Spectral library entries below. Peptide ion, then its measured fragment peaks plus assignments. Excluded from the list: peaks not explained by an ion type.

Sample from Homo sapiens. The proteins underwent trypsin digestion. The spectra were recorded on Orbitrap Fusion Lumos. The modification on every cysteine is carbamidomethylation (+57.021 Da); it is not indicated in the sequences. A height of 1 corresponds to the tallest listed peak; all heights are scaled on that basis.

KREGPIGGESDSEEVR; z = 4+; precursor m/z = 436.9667
[
102.05	0.18 imm E
158.09	0.12 y1-NH3
175.12	0.45 y1
187.07	0.08 EG internal
189.09	0.09 ES-CO internal
193.11	0.08 y3-H2O^2
199.07	0.07 ES-H2O internal
217.08	0.16 ES internal
244.09	0.11 GGE internal
257.16	0.12 y2-NH3
274.19	0.83 y2
276.15	0.08 b5-NH3^2
341.21	0.11 b6^2
369.72	0.07 b7^2
385.22	0.15 y3-H2O
398.23	0.22 b8^2
403.23	1.00 y3
453.75	0.10 b9-H2O^2
454.24	0.11 b4-NH3
462.75	0.38 b9^2
497.26	0.26 b10-H2O^2
506.27	0.15 b10^2
514.26	0.13 y4-H2O
532.27	0.60 y4
554.77	0.15 b11-H2O^2
563.78	0.42 b11^2
598.29	0.07 b12-H2O^2
598.79	0.07 b12-H2O^2+i
601.30	0.08 y5-H2O
607.30	0.14 b12^2
619.31	0.36 y5
653.41	0.13 a6
681.41	0.16 b6
738.43	0.10 b7
924.49	0.10 b9
]
Certainty: 99%